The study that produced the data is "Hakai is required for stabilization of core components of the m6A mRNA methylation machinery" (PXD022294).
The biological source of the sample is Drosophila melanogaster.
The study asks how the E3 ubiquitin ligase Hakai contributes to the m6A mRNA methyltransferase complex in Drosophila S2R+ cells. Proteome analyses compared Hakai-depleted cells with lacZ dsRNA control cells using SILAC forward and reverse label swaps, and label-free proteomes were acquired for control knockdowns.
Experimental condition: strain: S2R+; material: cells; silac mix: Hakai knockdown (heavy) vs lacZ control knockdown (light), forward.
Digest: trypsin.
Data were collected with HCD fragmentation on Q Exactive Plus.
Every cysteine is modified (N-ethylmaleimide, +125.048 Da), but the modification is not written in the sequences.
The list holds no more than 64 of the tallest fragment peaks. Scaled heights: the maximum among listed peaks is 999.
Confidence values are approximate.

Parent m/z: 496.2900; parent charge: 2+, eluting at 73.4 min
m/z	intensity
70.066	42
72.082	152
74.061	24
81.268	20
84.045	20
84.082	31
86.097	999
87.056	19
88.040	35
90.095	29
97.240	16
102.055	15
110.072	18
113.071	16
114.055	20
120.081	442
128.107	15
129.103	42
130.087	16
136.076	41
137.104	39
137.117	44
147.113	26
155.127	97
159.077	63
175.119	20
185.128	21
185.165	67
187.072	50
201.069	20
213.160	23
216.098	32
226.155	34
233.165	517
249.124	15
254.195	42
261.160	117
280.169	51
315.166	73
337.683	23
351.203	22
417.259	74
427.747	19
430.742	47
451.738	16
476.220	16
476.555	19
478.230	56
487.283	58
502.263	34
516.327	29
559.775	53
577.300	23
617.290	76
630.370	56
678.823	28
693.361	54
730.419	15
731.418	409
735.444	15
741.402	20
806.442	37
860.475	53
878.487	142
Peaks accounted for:
72.082  immonium V
74.061  immonium T
86.097  immonium L/I
87.056  immonium N
120.081  immonium F
136.076  immonium Y
137.117  y1-H2O
155.127  y1
216.098  internal TN
233.165  a2
249.124  internal FT
254.195  y2
261.160  b2
315.166  internal TNV
417.259  y3
430.742  y7-H2O++
478.230  internal TNVY
487.283  precursor-H2O++
516.327  y4
630.370  y5
731.418  y6
860.475  y7-H2O
878.487  y7
Peptide call: LFTNVYVK(+8)
Est. probability: 99%
Other contenders: none found
Mods: a heavy SILAC label on K8
Precursor error: +2.5 ppm
Share of listed intensity explained: 74%
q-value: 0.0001
Precursor neutral mass: 990.565 Da